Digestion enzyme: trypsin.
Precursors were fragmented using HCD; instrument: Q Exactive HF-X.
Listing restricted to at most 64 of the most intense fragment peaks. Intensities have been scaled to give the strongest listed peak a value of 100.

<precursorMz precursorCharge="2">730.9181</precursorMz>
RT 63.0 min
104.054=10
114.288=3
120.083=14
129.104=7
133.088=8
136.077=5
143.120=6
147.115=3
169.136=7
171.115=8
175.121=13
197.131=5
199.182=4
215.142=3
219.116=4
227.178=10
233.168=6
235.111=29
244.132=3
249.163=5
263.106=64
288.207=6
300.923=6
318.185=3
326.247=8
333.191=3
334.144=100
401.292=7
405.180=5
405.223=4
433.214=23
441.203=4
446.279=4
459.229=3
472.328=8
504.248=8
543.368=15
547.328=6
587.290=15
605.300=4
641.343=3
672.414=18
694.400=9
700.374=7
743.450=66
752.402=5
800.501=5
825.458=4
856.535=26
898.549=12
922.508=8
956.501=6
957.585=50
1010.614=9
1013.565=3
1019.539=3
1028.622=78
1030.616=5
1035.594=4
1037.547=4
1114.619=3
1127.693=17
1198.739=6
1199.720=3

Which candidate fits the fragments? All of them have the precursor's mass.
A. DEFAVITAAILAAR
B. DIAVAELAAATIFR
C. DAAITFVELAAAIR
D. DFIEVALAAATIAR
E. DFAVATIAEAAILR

E fits best. Count of matched b and y ions: 2 for A, 1 for B, 3 for C, 3 for D and 17 for E.

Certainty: 0.99
Peaks accounted for: 120.083 is imm F | 143.120 is internal AV-CO | 171.115 is internal AV | 175.121 is y1 | 197.131 is internal TI-H2O | 199.182 is internal IL-CO | 215.142 is internal TI | 219.116 is internal FA | 227.178 is internal IL | 235.111 is a2 | 263.106 is b2 | 288.207 is y2 | 318.185 is internal FAV | 334.144 is b3 | 401.292 is y3 | 433.214 is b4 | 472.328 is y4 | 504.248 is b5 | 543.368 is y5 | 587.290 is b6-H2O | 605.300 is b6 | 672.414 is y6 | 700.374 is b7-H2O | 743.450 is y7 | 856.535 is y8 | 957.585 is y9 | 1010.614 is y10-H2O | 1028.622 is y10 | 1127.693 is y11 | 1198.739 is y12